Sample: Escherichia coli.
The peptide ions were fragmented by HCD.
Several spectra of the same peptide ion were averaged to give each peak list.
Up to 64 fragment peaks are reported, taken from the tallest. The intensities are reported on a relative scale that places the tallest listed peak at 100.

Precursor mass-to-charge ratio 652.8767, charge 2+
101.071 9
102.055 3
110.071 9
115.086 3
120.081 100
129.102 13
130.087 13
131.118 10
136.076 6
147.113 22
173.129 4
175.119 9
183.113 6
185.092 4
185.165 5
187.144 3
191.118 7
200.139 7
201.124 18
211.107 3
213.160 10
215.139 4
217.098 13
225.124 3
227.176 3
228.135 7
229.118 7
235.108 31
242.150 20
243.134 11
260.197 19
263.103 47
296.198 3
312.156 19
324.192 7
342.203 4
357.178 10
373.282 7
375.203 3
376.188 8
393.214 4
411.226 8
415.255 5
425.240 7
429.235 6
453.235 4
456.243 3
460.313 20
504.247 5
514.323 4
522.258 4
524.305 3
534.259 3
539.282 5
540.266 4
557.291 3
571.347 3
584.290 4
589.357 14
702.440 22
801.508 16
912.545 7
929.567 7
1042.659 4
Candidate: FDLQVLESLLK
Probability: 0.99
Modifications: none
Matched intensity: 77%
Protein: Probable cyclic di-GMP phosphodiesterase PdeA (pdeA, P23842)
Species: Escherichia coli
Peak annotations: 101.071 -> immonium Q | 102.055 -> immonium E | 120.081 -> immonium F | 129.102 -> y1-H2O | 130.087 -> y1-NH3 | 147.113 -> y1 | 173.129 -> internal-SL-CO | 183.113 -> internal-SL-H2O | 185.165 -> internal-VL-CO | 200.139 -> internal-QV-CO | 201.124 -> internal-SL | 213.160 -> internal-VL | 215.139 -> internal-LE-CO | 225.124 -> internal-LE-H2O | 227.176 -> internal-LL | 228.135 -> internal-QV | 229.118 -> internal-DL | 235.108 -> a2 | 242.150 -> internal-LQ | 243.134 -> internal-LE | 260.197 -> y2 | 263.103 -> b2 | 324.192 -> internal-VLE-H2O | 342.203 -> internal-VLE | 357.178 -> internal-DLQ | 373.282 -> y3 | 376.188 -> b3 | 429.235 -> internal-VLES | 456.243 -> internal-DLQV | 460.313 -> y4 | 504.247 -> b4 | 571.347 -> y5-H2O | 589.357 -> y5 | 702.440 -> y6 | 801.508 -> y7 | 912.545 -> y8-NH3 | 929.567 -> y8 | 1042.659 -> y9